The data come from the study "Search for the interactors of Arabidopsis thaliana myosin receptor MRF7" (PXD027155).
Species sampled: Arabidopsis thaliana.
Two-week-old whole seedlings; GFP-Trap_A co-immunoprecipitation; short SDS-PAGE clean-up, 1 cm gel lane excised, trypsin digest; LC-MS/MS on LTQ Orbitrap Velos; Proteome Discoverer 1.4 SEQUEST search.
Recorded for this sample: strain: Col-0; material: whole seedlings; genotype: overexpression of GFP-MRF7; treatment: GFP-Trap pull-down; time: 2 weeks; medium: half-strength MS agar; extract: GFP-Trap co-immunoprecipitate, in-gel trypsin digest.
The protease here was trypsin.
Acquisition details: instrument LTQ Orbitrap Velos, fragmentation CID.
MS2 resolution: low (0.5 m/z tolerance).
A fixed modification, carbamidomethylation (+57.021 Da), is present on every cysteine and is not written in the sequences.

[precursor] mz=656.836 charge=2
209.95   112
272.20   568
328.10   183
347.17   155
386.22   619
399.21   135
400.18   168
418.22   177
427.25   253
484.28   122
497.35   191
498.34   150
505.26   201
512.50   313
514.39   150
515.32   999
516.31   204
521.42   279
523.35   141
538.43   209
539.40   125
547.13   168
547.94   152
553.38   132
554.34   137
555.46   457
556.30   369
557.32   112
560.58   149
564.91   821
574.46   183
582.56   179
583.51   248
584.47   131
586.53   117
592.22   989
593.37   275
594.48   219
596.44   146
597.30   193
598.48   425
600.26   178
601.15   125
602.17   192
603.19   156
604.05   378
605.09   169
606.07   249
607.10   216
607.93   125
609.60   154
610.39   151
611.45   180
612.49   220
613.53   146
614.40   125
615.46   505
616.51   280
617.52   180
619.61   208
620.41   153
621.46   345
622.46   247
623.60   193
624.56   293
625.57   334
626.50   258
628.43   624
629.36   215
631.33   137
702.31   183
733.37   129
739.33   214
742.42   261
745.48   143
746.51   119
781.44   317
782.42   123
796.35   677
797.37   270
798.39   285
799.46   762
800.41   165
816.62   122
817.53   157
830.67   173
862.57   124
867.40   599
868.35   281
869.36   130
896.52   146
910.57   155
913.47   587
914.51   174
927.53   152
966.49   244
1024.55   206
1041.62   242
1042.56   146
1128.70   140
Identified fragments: 386.22 [y3 +NPR]; 515.32 [y4 +E]; 628.43 [y5 +I]; 742.42 [y6 +N]; 799.46 [y7 +G]; 913.47 [y8 +N]; 521.42 [y9^2 +Q]; 1128.70 [y10 +S]; 564.91 [y10^2]; 621.46 [y11^2 +L]; 400.18 [b4]; 514.39 [b5 +N]; 798.39 [b8 +GNI]; 927.53 [b9 +E]; 272.20 [y2 or b3]; 497.35 [b5-17 or y4-18]; 781.44 [b8-17 or y7-18]; 1024.55 [y9-17 or b10-17]; 1041.62 [y9 or b10]; 516.31 [y4+i]; 629.36 [y5+i]; 800.41 [y7+i]; 914.51 [y8+i]
Match: ALSQNGNIENPR (prob. 99%)
Chemical formula: C53H89N19O20; Calculated monoisotopic mass: 1311.6531 Da; Intensity explained: 34%; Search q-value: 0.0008; Protein match: Allene oxide cyclase 2, chloroplastic (AOC2, Q9LS02); Residues: 66-77; Species: Arabidopsis thaliana; Measured neutral mass: 1311.657 Da